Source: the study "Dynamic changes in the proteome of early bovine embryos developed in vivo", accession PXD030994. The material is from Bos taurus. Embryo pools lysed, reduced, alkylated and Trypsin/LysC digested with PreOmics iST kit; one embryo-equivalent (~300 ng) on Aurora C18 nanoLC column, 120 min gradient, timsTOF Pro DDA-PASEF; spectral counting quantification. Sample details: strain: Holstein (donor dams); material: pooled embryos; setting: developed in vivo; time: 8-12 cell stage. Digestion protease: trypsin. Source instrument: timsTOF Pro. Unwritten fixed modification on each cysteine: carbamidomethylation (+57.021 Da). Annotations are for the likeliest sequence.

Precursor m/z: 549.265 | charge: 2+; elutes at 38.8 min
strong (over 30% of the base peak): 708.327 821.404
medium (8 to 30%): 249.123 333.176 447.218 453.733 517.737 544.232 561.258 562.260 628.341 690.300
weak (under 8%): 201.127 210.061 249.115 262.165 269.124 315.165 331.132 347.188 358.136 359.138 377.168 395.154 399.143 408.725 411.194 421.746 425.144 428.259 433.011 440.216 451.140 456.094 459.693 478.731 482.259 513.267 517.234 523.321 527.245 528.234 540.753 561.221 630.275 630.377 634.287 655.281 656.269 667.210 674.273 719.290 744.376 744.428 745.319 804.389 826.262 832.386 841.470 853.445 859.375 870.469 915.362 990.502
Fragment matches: y3+ 333.176 | y4+ 447.218 | y5+ 561.258 | y6+ 708.327 | y7+ 821.404 | y3-H2O+ 315.165 | y5-NH3+ 544.232 | y7-NH3+ 804.389 | b5-NH3+ 634.287 | a2+ 249.123 | precursor-NH3++ 540.753 | int. NNE 358.136
Top hit: EFIFNNEGK
ID confidence: 0.99
Other candidates: none in contention
Mods: none
Explained intensity: 45%
Bond coverage: 5 of 8
Protein match: Formin-like protein 2 (FMNL2, A0A3Q1LSX9)
Protein positions: 929-937
Neutral mass: 1096.515 Da